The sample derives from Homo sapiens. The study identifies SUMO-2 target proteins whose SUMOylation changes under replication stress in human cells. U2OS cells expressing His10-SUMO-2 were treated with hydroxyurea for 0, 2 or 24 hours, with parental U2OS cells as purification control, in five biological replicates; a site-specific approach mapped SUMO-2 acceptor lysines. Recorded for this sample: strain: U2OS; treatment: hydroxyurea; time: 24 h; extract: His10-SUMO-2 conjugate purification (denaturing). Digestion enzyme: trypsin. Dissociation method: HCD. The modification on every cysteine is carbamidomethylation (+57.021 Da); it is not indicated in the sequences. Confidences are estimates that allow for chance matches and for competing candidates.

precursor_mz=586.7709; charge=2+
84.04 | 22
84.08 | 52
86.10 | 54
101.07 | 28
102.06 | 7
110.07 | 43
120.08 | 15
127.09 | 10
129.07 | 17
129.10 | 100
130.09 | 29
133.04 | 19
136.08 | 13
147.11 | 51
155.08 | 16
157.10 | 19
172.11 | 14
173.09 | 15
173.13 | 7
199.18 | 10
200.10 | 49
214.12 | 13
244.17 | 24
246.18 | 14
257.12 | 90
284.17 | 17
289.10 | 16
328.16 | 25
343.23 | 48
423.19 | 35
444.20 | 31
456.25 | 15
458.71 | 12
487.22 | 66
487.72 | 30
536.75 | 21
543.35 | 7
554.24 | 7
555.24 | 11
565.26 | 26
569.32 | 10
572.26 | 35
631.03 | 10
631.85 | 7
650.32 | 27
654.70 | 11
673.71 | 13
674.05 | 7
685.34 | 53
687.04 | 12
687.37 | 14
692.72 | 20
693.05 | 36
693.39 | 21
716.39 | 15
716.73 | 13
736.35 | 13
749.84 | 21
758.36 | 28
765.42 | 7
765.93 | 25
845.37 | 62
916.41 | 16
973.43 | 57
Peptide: [+43.0058]-GVGACIQCHK (99%)
Molecular formula: C46H77N17O15S2
Calculated monoisotopic mass: 1171.5226 Da
Precursor mass error: +3.9 ppm
Cleavages seen: 9 of 9
Taxon: Homo sapiens
Precursor neutral mass: 1171.527 Da
Peak identities: {"84.04": "immonium Q-NH3", "84.08": "immonium K-NH3", "86.10": "immonium L/I", "101.07": "immonium Q", "110.07": "immonium H", "129.07": "int GA", "129.10": "y_1-H2O", "130.09": "y_1-NH3", "133.04": "immonium C(cam)", "147.11": "y_1", "157.10": "int VG", "172.11": "a_2", "200.10": "b_2", "257.12": "b_3", "284.17": "y_2", "289.10": "int QC", "328.16": "b_4", "423.19": "y_6^2+", "444.20": "y_3", "458.71": "y_7^2+", "487.22": "y_8^2+", "536.75": "y_9^2+", "555.24": "y_4-NH3", "572.26": "y_4", "685.34": "y_5", "845.37": "y_6", "916.41": "y_7", "973.43": "y_8"}